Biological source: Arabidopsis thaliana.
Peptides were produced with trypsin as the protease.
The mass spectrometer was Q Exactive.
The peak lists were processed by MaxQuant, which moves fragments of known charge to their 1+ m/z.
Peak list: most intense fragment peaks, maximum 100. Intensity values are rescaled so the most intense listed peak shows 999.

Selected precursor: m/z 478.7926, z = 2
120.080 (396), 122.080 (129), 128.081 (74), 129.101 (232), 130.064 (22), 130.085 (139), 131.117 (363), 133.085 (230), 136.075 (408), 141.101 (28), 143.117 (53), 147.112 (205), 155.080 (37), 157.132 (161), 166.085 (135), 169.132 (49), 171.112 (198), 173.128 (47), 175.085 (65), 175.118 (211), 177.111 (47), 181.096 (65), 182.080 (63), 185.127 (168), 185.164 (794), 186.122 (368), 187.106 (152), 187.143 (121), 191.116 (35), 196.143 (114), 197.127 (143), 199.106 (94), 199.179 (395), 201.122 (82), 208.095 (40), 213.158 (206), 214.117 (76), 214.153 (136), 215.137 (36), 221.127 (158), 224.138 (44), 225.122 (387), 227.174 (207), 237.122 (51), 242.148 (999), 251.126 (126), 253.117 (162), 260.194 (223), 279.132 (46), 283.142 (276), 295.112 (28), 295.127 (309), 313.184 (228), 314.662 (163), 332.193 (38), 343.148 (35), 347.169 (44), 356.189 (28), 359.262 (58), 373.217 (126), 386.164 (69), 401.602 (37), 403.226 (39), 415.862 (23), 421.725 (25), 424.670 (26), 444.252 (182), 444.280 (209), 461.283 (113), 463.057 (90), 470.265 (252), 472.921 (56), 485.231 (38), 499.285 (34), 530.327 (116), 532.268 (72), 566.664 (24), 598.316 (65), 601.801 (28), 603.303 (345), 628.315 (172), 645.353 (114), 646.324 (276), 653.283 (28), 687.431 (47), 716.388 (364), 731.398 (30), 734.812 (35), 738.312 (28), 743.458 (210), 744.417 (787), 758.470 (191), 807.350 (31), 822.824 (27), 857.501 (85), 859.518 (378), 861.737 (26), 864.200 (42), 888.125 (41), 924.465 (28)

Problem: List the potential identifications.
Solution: VIVDNGVLK - 99%

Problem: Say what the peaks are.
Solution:
129.10,y1-H2O
130.09,y1-NH3
147.11,y1
185.16,a2
213.16,b2
260.19,y2
314.66,y6-NH3²⁺
359.26,y3
530.33,y5
598.32,b6
645.35,y6
744.42,y7
857.50,y8

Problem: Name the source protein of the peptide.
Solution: IQ domain-containing protein IQM3 (IQM3, Q9LFA4), residues 268 to 276.

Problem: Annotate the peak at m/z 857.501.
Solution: m/z 857.501 is due to y8, that is, the last 8 residues (IVDNGVLK), charge 1+.